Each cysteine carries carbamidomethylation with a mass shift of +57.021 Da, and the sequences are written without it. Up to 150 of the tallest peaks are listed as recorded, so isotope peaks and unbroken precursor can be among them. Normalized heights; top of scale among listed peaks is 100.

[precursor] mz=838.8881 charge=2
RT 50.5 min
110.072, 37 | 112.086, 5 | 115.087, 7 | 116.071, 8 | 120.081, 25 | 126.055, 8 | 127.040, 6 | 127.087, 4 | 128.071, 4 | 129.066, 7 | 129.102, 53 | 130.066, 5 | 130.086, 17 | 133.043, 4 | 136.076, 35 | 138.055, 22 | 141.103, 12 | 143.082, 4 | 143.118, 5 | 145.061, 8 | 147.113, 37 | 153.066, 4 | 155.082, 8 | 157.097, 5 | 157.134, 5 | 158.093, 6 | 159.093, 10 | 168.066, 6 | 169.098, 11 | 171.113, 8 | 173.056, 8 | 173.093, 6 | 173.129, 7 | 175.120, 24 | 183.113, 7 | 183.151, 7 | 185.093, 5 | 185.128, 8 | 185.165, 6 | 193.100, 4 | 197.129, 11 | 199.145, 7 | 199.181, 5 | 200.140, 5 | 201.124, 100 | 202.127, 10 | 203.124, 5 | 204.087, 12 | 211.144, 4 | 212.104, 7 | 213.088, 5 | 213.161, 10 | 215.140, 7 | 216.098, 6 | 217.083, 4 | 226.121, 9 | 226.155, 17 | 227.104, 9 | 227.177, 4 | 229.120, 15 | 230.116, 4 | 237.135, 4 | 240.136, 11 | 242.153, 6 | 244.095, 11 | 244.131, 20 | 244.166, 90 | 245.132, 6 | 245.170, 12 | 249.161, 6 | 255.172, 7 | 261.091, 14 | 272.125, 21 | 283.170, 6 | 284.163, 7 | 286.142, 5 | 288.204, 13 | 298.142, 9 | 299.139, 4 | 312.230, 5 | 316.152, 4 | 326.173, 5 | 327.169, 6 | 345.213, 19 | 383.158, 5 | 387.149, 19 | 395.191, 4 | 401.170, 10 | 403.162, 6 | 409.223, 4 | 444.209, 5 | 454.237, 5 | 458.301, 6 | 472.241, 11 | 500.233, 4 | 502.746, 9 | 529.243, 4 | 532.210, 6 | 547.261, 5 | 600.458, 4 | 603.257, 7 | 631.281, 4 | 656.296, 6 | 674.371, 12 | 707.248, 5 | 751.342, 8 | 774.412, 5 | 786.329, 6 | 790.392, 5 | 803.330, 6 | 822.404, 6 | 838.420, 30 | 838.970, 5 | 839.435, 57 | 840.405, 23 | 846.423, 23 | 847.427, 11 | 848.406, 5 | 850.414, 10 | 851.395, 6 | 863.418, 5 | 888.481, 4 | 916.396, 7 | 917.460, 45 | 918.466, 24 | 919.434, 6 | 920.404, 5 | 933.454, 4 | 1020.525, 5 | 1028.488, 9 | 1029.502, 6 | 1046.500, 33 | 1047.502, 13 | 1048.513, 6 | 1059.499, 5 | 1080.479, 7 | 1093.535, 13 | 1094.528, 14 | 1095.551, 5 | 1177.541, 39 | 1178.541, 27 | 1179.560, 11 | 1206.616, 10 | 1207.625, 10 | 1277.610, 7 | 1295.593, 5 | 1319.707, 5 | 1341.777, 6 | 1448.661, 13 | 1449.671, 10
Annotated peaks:
mz,ion
147.113,y1
244.166,y2
345.213,y3
458.301,y4
674.371,y6
846.423,y8
917.460,y9
1046.500,y10
1177.541,y11
1448.661,y14
229.120,b2
401.170,b4
500.233,b5
631.281,b6
129.102,y1-H2O
130.086,y1-NH3
226.155,y2-H2O
1028.488,y10-H2O
383.158,b4-H2O
201.124,a2
316.152,a3
472.241,a5
244.095,int. AGD
272.125,int. DGV
286.142,int. IDG
403.162,int. DGVM
202.127,a2 iso1
245.170,y2 iso1
847.427,y8 iso1
918.466,y9 iso1
1047.502,y10 iso1
1048.513,y10 iso2
1178.541,y11 iso1
1449.671,y14 iso1
Candidate: DIDGVMEAGDSELTPK (almost certain, 99%)
Modified residues: none; Chemical formula: C69H113N17O29S; Monoisotopic mass: 1675.7611 Da; Intensity explained: 42%; Cleavages seen: 11 of 15; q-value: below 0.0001; Protein: Receptor-type tyrosine-protein phosphatase zeta (PTPRZ1, G1T4Z5); Observed mass: 1675.762 Da; Order taken from the database: D1-I2, D3-G4, G9-D10, S11-E12

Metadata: The sample was obtained from Oryctolagus cuniculus. The sample: material: brain-derived extracellular vesicles. The protease used was trypsin. Instrument: Orbitrap Exploris 240.